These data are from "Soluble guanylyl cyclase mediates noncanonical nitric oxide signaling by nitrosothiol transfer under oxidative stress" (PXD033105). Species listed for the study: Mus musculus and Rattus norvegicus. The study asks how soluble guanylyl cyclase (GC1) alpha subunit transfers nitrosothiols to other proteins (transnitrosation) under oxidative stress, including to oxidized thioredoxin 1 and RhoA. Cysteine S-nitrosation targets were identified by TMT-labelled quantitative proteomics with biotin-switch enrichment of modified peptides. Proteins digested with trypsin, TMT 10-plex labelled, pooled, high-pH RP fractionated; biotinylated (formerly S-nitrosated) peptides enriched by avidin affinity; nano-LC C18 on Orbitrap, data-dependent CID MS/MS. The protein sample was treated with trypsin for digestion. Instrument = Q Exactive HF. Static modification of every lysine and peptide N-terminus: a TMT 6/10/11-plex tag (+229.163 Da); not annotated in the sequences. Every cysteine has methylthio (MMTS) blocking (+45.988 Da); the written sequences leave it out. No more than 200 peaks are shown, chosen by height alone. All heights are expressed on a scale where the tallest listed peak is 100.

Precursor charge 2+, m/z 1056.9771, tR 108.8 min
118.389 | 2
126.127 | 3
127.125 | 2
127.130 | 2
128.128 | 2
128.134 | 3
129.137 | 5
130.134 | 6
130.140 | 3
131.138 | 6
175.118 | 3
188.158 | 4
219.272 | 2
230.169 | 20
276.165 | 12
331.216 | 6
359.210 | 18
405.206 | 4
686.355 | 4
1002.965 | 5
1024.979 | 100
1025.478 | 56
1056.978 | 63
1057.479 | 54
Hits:
#1 EPTETPDQFM[Oxidation]TADETR	fairly high, 90%
PTMs: oxidation on M10; Elemental formula: C85[13C]4H138N21[15N]O35S; Monoisotopic mass: 2111.9520 Da; Precursor error: -5.9 ppm; Intensity explained: 97%; Bonds covered: 5 of 15; Protein: CD44 antigen (Cd44, P26051); Location: 477-492; Organism: Rattus norvegicus; Precursor neutral mass: 2111.940 Da
Marked peaks:
  126.13 tag reporter
  127.13 tag reporter
  127.13 tag reporter
  128.13 tag reporter
  128.13 tag reporter
  129.14 tag reporter
  130.13 tag reporter
  130.14 tag reporter
  131.14 tag reporter
  175.12 y1
  230.17 tag ion
  276.17 y2
  331.22 a1
  359.21 b1
  405.21 y3
  686.36 b4
  1024.98 precursor-CH4SO^2
  1025.48 precursor-CH4SO^2 13C
  1056.98 precursor^2
  1057.48 precursor^2 13C